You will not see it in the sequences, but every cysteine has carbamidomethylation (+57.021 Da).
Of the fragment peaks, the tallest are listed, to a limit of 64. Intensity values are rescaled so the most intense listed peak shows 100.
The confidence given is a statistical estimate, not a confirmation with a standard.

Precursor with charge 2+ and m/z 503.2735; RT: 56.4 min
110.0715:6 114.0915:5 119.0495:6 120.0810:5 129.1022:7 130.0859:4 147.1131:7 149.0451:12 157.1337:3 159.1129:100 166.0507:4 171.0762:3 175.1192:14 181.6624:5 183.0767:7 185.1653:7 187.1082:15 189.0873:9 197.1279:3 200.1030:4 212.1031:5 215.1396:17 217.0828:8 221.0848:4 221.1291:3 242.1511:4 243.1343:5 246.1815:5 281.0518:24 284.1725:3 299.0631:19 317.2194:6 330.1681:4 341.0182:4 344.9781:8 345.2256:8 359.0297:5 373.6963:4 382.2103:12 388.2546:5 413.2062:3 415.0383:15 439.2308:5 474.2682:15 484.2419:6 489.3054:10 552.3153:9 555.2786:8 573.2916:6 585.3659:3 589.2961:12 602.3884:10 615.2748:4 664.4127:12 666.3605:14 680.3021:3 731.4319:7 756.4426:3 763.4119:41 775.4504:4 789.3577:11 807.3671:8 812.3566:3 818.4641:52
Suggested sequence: LEPNLTYR, confident
Mods: none
Molecular formula: C45H72N12O14
Monoisotopic mass: 1004.5291 Da
Intensity explained: 19%
Bond coverage: 5 of 7
From protein: ESX-1 secretion system protein EccCa1 (eccCa1, P9WNB3)
Order not shown by the fragments: L1-E2, T6-Y7
Fragment matches: y1 (175.1192), a2 (215.1396), b2 (243.1343), y6-NH3++ (373.6963), y6++ (382.2103), y3 (439.2308), y4 (552.3153), y5 (666.3605), y6 (763.4119)
Another precursor seems to contribute: SVSELTAAVK (2+), giving y1 (147.1131), b2 (187.1082), y2 (246.1815), y3 (317.2194), y4 (388.2546), y5 (489.3054), y6 (602.3884), y7 (731.4319), y8 (818.4641)

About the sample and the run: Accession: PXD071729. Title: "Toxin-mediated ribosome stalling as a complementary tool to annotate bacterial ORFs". Sample species: Mycobacterium tuberculosis H37Rv. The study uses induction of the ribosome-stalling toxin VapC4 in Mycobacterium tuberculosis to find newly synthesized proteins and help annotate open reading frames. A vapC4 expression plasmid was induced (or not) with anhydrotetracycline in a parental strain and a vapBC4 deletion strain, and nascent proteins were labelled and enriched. Digest: trypsin. The measurements were made on Orbitrap Eclipse.